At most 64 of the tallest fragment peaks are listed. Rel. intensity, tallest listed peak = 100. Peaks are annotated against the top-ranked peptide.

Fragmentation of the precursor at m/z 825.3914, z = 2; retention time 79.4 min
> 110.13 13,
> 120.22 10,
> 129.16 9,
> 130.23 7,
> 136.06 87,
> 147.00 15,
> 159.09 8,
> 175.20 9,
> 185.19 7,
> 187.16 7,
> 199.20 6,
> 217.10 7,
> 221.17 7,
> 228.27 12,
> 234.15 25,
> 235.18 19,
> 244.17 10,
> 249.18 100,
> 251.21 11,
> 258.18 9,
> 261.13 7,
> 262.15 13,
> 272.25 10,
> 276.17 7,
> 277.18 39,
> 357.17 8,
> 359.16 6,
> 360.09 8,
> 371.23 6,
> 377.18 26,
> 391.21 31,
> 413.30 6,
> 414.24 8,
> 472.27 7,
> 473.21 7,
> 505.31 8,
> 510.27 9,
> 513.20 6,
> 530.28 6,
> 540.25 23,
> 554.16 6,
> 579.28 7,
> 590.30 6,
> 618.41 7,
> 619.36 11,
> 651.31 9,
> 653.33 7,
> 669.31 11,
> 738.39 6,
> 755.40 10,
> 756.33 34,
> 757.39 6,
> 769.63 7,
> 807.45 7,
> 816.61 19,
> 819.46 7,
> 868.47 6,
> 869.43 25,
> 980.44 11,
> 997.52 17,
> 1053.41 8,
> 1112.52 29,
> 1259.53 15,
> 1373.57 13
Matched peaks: 147.00: y_1, 276.17: y_2, 377.18: y_3, 540.25: y_4, 669.31: y_5, 756.33: y_6, 869.43: y_7, 997.52: y_8, 1112.52: y_9, 1259.53: y_10, 1373.57: y_11, 277.18: b_2, 391.21: b_3, 653.33: b_5, 129.16: y_1-H2O, 258.18: y_2-H2O, 359.16: y_3-H2O, 360.09: y_3-NH3, 651.31: y_5-H2O, 738.39: y_6-H2O, 980.44: y_8-NH3, 249.18: a_2, 510.27: a_4, 816.61: precursor-H2O++, 120.22: imm. F, 757.39: y_6 13C
Hits:
* YLNFDQLSQ(deam)YTEK 0.98
Molecular formula: C75H108N16O26
Calculated monoisotopic mass: 1648.7621 Da
Precursor mass error: +3.7 ppm
Backbone bonds with an ion: 11 of 12
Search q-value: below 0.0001

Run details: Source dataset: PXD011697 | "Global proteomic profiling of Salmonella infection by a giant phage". Organism(s): Salmonella phage SPN3US. Experimental condition: material: cells; medium: M9CA medium with glucose. Cleaved with trypsin. Instrument for these spectra: Orbitrap Fusion Lumos. Low-resolution MS/MS; allow 0.5 m/z on fragment masses.